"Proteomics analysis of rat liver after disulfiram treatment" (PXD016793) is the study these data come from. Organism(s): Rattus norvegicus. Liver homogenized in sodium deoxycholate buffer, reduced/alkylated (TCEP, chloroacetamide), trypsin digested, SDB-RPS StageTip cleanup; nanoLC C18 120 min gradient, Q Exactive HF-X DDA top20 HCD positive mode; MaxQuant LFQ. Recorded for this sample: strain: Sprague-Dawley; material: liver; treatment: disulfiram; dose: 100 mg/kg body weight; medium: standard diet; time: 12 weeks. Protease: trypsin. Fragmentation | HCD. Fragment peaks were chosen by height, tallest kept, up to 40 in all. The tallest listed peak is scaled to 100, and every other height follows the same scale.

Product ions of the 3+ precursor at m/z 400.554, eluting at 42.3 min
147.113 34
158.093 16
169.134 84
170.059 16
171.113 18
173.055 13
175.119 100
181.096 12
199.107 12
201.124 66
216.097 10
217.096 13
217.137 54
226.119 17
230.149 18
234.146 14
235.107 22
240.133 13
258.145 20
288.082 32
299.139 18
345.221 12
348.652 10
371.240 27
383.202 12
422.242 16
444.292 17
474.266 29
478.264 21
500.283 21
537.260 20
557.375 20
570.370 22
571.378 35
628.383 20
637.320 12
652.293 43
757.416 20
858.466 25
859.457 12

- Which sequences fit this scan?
  1. IMPTEKEPVR (99%)

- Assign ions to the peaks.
  y1 +R (175.119), y3 +PV (371.240), y4 +E (500.283), y5 +K (628.383), y6 +E (757.416), y7 +T (858.466), y8(2+) +P (478.264), y1-17 (158.093), a2 (217.137)

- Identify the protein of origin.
  Sodium-coupled neutral amino acid transporter 3 (Slc38a3, Q9JHZ9), residues 455 to 464.

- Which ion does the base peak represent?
  Assignment for m/z 175.119: y1, i.e. the last residue (R), charge 1+.

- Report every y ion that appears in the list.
  y1, y3, y4, y5, y6, y7 and y8.